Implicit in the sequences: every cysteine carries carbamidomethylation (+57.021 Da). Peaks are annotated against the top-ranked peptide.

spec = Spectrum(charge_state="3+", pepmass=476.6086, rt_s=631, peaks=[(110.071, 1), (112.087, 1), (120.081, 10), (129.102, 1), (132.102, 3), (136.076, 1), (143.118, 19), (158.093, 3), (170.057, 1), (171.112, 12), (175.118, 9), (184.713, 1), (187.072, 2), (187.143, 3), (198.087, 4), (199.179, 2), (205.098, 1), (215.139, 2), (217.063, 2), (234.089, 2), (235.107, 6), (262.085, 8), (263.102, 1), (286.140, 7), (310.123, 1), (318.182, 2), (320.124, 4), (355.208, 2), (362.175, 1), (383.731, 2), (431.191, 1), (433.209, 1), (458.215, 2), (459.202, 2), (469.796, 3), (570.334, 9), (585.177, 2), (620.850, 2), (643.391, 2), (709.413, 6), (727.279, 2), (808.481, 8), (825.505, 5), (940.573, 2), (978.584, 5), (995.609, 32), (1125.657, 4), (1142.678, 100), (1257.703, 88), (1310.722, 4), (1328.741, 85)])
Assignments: 175.118 -> y1 +R; 570.334 -> y6; 825.505 -> y8 +VR; 469.796 -> y9++ +L; 995.609 -> y10 +G; 1142.678 -> y11 +F; 1257.703 -> y12 +D; 1328.741 -> y13 +A; 171.112 -> b2 +VA; 286.140 -> b3 +D; 433.209 -> b4 +F; 158.093 -> y1-NH3; 709.413 -> y7-NH3; 355.208 -> y7-NH3++; 808.481 -> y8-NH3; 978.584 -> y10-NH3; 1310.722 -> y13-H2O; 143.118 -> a2; 187.072 -> int. AD; 205.098 -> int. FG; 235.107 -> int. DF-CO; 263.102 -> int. DF; 318.182 -> int. FGL; 320.124 -> int. DFG; 112.087 -> immonium R-NH3; 120.081 -> immonium F
Ranking:
* VADFGLVRPLGGAR, probability 99%
Modifications: none
Chemical formula: C64H106N20O17
Precursor error: -0.4 ppm
Bond coverage: 8 of 13
Measured neutral mass: 1426.804 Da
Order taken from the database: V7-R8, P9-A13

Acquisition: Digested with trypsin. The mass spectrometer used for acquisition was Orbitrap Fusion Lumos.